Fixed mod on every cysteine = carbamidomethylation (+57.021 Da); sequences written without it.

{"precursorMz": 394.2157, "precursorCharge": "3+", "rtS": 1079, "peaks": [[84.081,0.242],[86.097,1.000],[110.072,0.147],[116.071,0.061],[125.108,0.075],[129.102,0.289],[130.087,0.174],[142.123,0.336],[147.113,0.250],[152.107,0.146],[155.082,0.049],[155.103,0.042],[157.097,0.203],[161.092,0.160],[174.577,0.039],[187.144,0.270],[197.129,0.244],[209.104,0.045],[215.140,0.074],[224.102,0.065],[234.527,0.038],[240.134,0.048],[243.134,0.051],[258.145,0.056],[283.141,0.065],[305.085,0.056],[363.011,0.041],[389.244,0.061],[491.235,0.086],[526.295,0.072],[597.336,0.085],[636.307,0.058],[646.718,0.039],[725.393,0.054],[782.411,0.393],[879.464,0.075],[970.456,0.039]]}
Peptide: LTSPGQAHLEK
How sure: very strong, 99%
Precursor error: +0.4 ppm
Share of listed intensity explained: 72%
Bonds covered: 8 of 10
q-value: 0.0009
Precursor neutral mass: 1179.625 Da
Assignments: imm(K-NH3) (84.081), imm(L/I) (86.097), imm(H) (110.072), y1-H2O (129.102), y1-NH3 (130.087), y1 (147.113), internal PG (155.082), a2 (187.144), b2-H2O (197.129), internal AH (209.104), b2 (215.140), internal LE (243.134), y2-H2O (258.145), internal PGQ (283.141), y3 (389.244), internal PGQAH (491.235), y4 (526.295), y5 (597.336), y6 (725.393), y7 (782.411), y8 (879.464)

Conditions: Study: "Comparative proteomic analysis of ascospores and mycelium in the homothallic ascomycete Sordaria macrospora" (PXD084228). Sample source (organism): Sordaria macrospora. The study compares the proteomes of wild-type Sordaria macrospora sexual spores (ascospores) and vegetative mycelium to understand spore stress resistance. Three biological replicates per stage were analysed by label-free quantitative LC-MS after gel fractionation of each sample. Experimental condition: genotype: wild type; medium: SWG medium. Protease used: trypsin. Note that the data were acquired on Q Exactive HF with HCD fragmentation.